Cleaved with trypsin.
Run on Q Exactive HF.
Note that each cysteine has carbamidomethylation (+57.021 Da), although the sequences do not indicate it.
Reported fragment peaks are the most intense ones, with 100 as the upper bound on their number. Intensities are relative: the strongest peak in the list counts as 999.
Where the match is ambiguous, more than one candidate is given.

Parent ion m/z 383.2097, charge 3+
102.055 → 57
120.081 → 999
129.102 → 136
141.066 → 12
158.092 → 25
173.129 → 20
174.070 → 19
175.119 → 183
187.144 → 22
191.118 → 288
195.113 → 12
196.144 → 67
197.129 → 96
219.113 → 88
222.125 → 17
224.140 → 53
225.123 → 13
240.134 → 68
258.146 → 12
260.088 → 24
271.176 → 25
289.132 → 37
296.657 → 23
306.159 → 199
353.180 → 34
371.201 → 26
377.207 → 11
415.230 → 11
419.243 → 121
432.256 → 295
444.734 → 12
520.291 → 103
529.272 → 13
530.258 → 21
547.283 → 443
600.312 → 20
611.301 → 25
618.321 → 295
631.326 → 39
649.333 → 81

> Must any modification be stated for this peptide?
No, none to report.

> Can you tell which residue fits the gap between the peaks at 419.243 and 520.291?
Delta = 101.048; match: threonine (T) (residue mass 101.048).

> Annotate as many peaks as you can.
y1 +R = 175.119 | y2 +M = 306.159 | y3 +L = 419.243 | y4 +T = 520.291 | y5 +E = 649.333 | y1-NH3 = 158.092 | y2-NH3 = 289.132 | y5-H2O = 631.326 | y7-H2O^2 = 444.734 | b2-H2O = 224.140 | b2-NH3 = 225.123 | b3-H2O = 353.180 | b5-NH3 = 611.301 | precursor-H2O^3 = 377.207 | imm(E) = 102.055

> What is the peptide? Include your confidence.
QLEKETLMR (almost certain)

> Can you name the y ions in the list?
y1, y2, y3, y4 and y5.

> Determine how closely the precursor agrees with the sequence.
The calculated value is m/z 383.2095, and the resulting error is +0.5 ppm.

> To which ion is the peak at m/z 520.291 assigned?
At m/z 520.291: y4, corresponding to the last 4 residues (TLMR), charge 1+.

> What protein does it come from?
Lamin-B2 (LMNB2, Q03252), residues 197 to 205.